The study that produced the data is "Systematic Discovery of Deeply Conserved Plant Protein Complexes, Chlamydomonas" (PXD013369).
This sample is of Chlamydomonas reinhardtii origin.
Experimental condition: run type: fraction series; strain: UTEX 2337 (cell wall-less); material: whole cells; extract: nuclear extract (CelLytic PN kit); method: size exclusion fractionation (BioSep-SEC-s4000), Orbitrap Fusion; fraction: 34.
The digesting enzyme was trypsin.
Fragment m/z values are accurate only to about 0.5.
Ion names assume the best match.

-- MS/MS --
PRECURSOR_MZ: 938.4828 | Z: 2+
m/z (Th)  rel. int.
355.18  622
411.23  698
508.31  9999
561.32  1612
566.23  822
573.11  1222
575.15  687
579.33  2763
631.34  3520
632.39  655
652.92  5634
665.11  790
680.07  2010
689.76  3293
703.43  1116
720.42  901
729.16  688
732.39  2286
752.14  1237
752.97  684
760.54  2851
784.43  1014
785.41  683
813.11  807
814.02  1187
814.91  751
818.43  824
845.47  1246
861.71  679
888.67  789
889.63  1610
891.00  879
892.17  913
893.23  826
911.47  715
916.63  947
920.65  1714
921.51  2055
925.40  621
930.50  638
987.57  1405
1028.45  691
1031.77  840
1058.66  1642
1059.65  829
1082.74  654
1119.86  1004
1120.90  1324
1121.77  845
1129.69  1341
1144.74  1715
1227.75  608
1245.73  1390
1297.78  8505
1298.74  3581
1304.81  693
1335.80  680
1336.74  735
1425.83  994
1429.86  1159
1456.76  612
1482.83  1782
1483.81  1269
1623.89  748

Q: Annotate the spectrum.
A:
y7	631.34
y8 +T	732.39
y9 +L	845.47
y10 +A	916.63
y11 +A	987.57
y12 +A	1058.66
y13 +A	1129.69
y15 +PA	1297.78
y17 +GA	1425.83
y18 +G	1482.83
y20++ +AA	813.11
y21++ +P	861.71
b7	508.31
b8 +A	579.33
b11 +PAA	818.43
b12 +A	889.63
b15 +AAL	1144.74
b16 +T	1245.73
b8-H2O	561.32
b16-H2O	1227.75
y7 M+1	632.39
y12 M+1	1059.65
y15 M+1	1298.74
y18 M+1	1483.81

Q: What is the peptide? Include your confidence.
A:
#1 GPPAAGGAPAAAAALTPTGSGGR (near certain, 99%)

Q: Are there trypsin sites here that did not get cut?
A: Missed sites: 0.

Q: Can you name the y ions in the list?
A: y7, y8, y9, y10, y11, y12, y13, y15, y17, y18, y20 and y21.

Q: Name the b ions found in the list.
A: b7, b8, b11, b12, b15 and b16.